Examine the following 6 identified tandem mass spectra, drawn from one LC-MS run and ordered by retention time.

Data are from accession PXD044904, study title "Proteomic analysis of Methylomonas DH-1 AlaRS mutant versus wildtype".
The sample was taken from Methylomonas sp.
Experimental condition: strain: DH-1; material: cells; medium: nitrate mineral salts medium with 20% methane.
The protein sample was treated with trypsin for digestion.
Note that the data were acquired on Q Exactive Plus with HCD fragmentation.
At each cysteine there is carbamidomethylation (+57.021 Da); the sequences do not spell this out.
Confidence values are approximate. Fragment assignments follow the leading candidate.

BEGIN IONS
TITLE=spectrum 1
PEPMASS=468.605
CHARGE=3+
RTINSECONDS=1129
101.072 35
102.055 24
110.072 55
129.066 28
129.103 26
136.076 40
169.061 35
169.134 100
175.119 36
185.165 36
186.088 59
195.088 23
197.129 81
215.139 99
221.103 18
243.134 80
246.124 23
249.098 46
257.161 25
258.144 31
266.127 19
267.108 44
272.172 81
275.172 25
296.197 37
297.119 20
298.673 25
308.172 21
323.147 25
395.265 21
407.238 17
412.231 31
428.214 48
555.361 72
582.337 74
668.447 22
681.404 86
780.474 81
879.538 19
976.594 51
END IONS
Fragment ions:
275.172 → y2 +QK
412.231 → y3 +H
582.337 → y5 +IG
681.404 → y6 +V
780.474 → y7 +V
879.538 → y8 +V
976.594 → y9 +P
243.134 → b2 +LE
428.214 → b4 +GQ
129.103 → y1-H2O
257.161 → y2-H2O
258.144 → y2-NH3
215.139 → a2
296.197 → int PVV
308.172 → int IGH
323.147 → int GHQ
395.265 → int PVVV
407.238 → int VIGH
101.072 → imm(Q)
102.055 → imm(E)
110.072 → imm(H)
Peptide: LEGQPVVVIGHQK
Reliability: very high
Alternatives: none
Modified residues: none

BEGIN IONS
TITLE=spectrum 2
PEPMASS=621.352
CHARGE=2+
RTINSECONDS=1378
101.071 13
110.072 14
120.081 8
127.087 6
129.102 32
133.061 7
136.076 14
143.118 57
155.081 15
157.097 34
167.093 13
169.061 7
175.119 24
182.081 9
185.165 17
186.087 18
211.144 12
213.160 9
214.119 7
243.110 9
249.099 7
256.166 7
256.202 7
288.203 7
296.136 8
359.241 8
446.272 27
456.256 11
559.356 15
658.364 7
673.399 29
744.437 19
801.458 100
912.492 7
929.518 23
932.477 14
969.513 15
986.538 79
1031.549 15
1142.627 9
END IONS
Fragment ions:
175.119 → y1 +R
288.203 → y2 +L
359.241 → y3 +A
446.272 → y4 +S
559.356 → y5 +L
673.399 → y6 +N
744.437 → y7 +A
801.458 → y8 +G
929.518 → y9 +Q
986.538 → y10 +G
1142.627 → y12 +GV
157.097 → b2 +VG
256.166 → b3 +V
912.492 → y9-NH3
456.256 → y9-H2O²⁺
969.513 → y10-NH3
129.102 → a2
186.087 → int GQ
214.119 → int GVG
243.110 → int GQG
101.071 → imm(Q)
Peptide: VGVGQGANLSALR
Reliability: very high
Alternatives: none
Modified residues: none

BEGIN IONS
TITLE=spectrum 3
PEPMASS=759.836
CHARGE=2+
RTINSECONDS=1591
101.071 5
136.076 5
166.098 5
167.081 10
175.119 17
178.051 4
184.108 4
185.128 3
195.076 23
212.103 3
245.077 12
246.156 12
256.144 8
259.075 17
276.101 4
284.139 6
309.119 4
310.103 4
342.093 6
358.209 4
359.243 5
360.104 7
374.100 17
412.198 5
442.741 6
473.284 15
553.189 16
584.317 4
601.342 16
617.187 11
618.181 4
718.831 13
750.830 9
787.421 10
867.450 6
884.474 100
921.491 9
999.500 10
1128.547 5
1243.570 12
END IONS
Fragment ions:
175.119 → y1 +R
246.156 → y2 +A
359.243 → y3 +I
473.284 → y4 +N
601.342 → y5 +Q
787.421 → y6 +W
884.474 → y7 +P
442.741 → y7²⁺
999.500 → y8 +D
1128.547 → y9 +E
1243.570 → y10 +D
276.101 → b2 +QM(ox)
584.317 → y5-NH3
867.450 → y7-NH3
212.103 → b2-CH4SO
259.075 → b2-NH3
374.100 → b3-NH3
617.187 → b5-H2O
101.071 → a1
750.830 → precursor-H2O²⁺
185.128 → int IA
245.077 → int DE
256.144 → int PW-CO
284.139 → int PW
342.093 → int DED-H2O
360.104 → int DED
412.198 → int PWQ
Peptide: QM(ox)DEDPWQNIAR
Reliability: very high
Alternatives: none
Modified residues: oxidation on M2

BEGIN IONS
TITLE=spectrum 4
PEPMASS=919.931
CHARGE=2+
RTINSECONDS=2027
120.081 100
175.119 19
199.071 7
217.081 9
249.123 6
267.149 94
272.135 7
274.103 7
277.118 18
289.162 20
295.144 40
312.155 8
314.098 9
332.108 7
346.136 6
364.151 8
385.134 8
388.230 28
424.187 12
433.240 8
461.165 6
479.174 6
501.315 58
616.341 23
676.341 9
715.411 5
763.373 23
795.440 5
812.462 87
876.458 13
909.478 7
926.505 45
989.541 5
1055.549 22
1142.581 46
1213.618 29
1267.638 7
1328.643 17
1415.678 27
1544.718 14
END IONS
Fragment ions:
175.119 → y1 +R
289.162 → y2 +N
388.230 → y3 +V
501.315 → y4 +I
616.341 → y5 +D
715.411 → y6 +V
812.462 → y7 +P
926.505 → y8 +N
1055.549 → y9 +E
1142.581 → y10 +S
1213.618 → y11 +A
1328.643 → y12 +D
1415.678 → y13 +S
1544.718 → y14 +E
295.144 → b2 +FF
424.187 → b3 +E
272.135 → y2-NH3
795.440 → y7-NH3
909.478 → y8-NH3
267.149 → a2
199.071 → int ES-H2O
217.081 → int ES
249.123 → int FE-CO
274.103 → int SDA
277.118 → int FE
312.155 → int PVD
314.098 → int ESD-H2O
332.108 → int ESD
364.151 → int FES
479.174 → int FESD
120.081 → imm(F)
Peptide: FFESDASENPVDIVNR
Reliability: very high
Alternatives: none
Modified residues: none

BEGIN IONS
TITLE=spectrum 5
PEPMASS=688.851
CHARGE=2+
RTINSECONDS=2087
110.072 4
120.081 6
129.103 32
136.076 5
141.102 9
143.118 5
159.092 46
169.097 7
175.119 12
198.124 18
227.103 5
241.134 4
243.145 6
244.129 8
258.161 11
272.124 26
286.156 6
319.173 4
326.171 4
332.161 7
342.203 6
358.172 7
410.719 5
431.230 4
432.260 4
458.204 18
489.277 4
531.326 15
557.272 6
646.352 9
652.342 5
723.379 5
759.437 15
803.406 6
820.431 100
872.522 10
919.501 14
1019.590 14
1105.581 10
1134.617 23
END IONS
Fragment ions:
175.119 → y1 +R
489.277 → y4 +VTN
652.342 → y5 +Y
723.379 → y6 +A
820.431 → y7 +P
410.719 → y7²⁺
919.501 → y8 +V
1105.581 → y9 +W
272.124 → b3 +DGV
458.204 → b4 +W
557.272 → b5 +V
803.406 → y7-NH3
244.129 → a3
141.102 → int PA-CO
169.097 → int PA
258.161 → int VW-CO
286.156 → int VW
332.161 → int PAY
431.230 → int VPAY
136.076 → imm(Y)
159.092 → imm(W)
Peptide: DGVWVPAYVTNR
Reliability: very high
Alternatives: none
Modified residues: none

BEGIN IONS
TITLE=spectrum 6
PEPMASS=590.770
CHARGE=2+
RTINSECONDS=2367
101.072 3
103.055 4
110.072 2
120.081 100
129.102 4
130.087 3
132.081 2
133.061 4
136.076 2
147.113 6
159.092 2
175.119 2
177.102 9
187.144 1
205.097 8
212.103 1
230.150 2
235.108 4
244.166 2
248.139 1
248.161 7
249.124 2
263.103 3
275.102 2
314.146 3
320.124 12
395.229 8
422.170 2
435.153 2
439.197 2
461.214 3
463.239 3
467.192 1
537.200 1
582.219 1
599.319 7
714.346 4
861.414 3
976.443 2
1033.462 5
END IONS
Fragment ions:
147.113 → y1 +K
248.161 → y2 +T
395.229 → y3 +F
599.319 → y5 +GF
714.346 → y6 +D
861.414 → y7 +F
976.443 → y8 +D
1033.462 → y9 +G
205.097 → b2 +FG
320.124 → b3 +D
467.192 → b4 +F
582.219 → b5 +D
129.102 → y1-H2O
130.087 → y1-NH3
230.150 → y2-H2O
177.102 → a2
439.197 → a4
235.108 → int DF-CO
249.124 → int FT
263.103 → int DF
435.153 → int GDFD
120.081 → imm(F)
Peptide: FGDFDGFFTK
Reliability: very high
Alternatives: none
Modified residues: none